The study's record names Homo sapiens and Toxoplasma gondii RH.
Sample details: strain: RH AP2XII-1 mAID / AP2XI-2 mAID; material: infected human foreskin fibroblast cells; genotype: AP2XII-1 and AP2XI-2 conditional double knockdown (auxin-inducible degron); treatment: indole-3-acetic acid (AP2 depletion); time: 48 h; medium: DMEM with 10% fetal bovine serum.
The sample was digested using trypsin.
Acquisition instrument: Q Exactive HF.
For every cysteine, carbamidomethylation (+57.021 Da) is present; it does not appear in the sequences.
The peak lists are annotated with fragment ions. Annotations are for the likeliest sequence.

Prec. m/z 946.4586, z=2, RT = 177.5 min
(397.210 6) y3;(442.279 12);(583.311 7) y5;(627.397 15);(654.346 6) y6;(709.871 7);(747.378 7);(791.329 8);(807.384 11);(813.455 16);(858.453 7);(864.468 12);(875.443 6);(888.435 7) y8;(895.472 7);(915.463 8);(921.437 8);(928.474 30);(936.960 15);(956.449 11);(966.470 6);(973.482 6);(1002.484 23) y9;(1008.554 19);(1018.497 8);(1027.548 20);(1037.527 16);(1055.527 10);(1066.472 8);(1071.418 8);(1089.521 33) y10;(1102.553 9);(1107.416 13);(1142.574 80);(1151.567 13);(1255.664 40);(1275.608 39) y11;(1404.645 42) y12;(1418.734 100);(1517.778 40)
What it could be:
- SVSTLEWSNSFASVYSK, probability 0.99
PTMs: none; Precursor mass error: +1.4 ppm; Share of listed intensity explained: 22%; Cleavages seen: 8 of 16; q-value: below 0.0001; Protein match: Pre-mRNA processing splicing factor PRP8 (BN1205_023800, B6KJP5); Taxon: Toxoplasma gondii; Neutral mass: 1890.903 Da; Order taken from the database: S1-L5, S10-F11, S13-V14, Y15-K17